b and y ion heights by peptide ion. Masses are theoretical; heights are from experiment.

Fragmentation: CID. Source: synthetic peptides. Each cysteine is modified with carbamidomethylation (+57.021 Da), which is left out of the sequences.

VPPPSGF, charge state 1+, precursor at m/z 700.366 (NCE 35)
294.1812	1 <b3>;
407.1925	4 <y4>;
478.2660	1 <b5>;
504.2453	100 <y5>;
535.2875	3 <b6>;
601.2980	41 <y6>

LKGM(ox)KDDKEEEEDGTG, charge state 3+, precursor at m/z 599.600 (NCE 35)
242.1863	8 <b2>;
345.1862	4 <b6^2>;
402.6996	10 <b7^2>;
466.7471	8 <b8^2>;
478.1780	2 <y5>;
531.2684	8 <b9^2>;
554.7175	10 <y10^2>;
660.3110	22 <b11^2>;
689.3651	10 <b6>;
724.8323	41 <b12^2>;
778.3069	55 <y14^2>;
782.3458	71 <b13^2>;
810.8565	100 <b14^2>;
842.3543	4 <y15^2>;
861.3804	63 <b15^2>;
993.4007	2 <y9>

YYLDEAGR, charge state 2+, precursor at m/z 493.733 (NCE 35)
232.1404	2 <y2>;
303.1775	5 <y3>;
327.1339	48 <b2>;
330.6692	3 <y6^2>;
412.2009	4 <y7^2>;
432.2201	8 <y4>;
440.2180	12 <b3>;
547.2471	29 <y5>;
555.2449	4 <b4>;
660.3311	100 <y6>;
684.2875	2 <b5>;
755.3246	6 <b6>;
823.3945	4 <y7>

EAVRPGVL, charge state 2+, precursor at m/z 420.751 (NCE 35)
132.1019	16 <y1>;
201.0870	2 <b2>;
231.1703	2 <y2>;
288.1918	1 <y3>;
320.7107	2 <y6^2>;
355.2032	3 <b7^2>;
356.2292	2 <y7^2>;
385.2445	100 <y4>;
456.2565	5 <b4>;
541.3456	24 <y5>;
640.4141	4 <y6>;
709.3992	5 <b7>

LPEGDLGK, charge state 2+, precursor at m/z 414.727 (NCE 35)
204.1343	1 <y2>;
211.1441	4 <b2>;
317.2183	13 <y3>;
340.1867	2 <b3>;
358.1847	100 <y7^2>;
397.2082	4 <b4>;
489.2667	5 <y5>;
512.2351	10 <b5>;
618.3093	16 <y6>;
715.3621	16 <y7>

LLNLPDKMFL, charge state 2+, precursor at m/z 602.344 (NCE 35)
227.1754	9 <b2>;
279.1703	24 <y2>;
341.2183	49 <b3>;
410.2108	2 <y3>;
454.3024	46 <b4>;
463.2624	4 <b8^2>;
489.2599	5 <y8^2>;
536.7966	84 <b9^2>;
538.3058	4 <y4>;
545.8019	6 <y9^2>;
551.3552	2 <b5>;
653.3327	2 <y5>;
666.3821	1 <b6>;
750.3855	100 <y6>;
794.4771	4 <b7>;
863.4695	10 <y7>;
925.5176	52 <b8>;
977.5125	30 <y8>;
1072.5859	55 <b9>;
1090.5966	2 <y9>

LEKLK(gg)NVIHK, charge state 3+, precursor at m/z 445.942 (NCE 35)
147.1128	4 <y1>;
186.1181	2 <b3^2>;
242.6601	2 <b4^2>;
243.1339	17 <b2>;
248.6657	2 <y4^2>;
284.1717	4 <y2>;
305.6872	5 <y5^2>;
363.7291	15 <b5^2>;
371.2289	2 <b3>;
397.2558	14 <y3>;
420.7505	53 <b6^2>;
426.7561	100 <y6^2>;
470.2847	13 <b7^2>;
483.2982	3 <y7^2>;
484.3130	4 <b4>;
496.3242	6 <y4>;
526.8268	2 <b8^2>;
547.3456	100 <y8^2>;
595.3562	31 <b9^2>;
610.3671	20 <y5>;
611.8669	74 <y9^2>;
726.4509	4 <b5>;
1052.6462	1 <b8>

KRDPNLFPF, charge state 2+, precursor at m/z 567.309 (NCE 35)
263.1390	69 <y2>;
285.2033	2 <b2>;
400.2303	18 <b3>;
410.2074	11 <y3>;
436.2429	14 <b7^2>;
484.7693	10 <b8^2>;
611.3260	2 <b5>;
724.4100	15 <b6>;
734.3872	10 <y6>;
871.4785	100 <b7>

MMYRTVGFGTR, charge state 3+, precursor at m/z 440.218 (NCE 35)
240.6319	2 <y4^2>;
263.0883	11 <b2>;
269.1426	3 <y5^2>;
276.1666	2 <y2>;
333.1881	13 <y3>;
342.1538	2 <b5^2>;
369.2007	4 <y7^2>;
391.6880	21 <b6^2>;
420.1988	4 <b7^2>;
426.1516	3 <b3>;
447.2512	3 <y8^2>;
480.2565	10 <y4>;
493.7330	2 <b8^2>;
528.7829	100 <y9^2>;
537.2780	43 <y5>;
582.2527	2 <b4>;
594.3032	58 <y10^2>;
683.3004	2 <b5>;
782.3688	4 <b6>;
839.3903	2 <b7>

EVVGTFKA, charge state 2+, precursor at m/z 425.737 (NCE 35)
218.1499	8 <y2>;
229.1183	14 <b2>;
311.6816	37 <y6^2>;
328.1867	7 <b3>;
361.2158	19 <y7^2>;
365.2183	33 <y3>;
381.2133	100 <b7^2>;
385.2082	1 <b4>;
466.2660	7 <y4>;
486.2558	3 <b5>;
523.2875	53 <y5>;
622.3559	27 <y6>;
633.3243	5 <b6>;
721.4243	37 <y7>;
761.4192	27 <b7>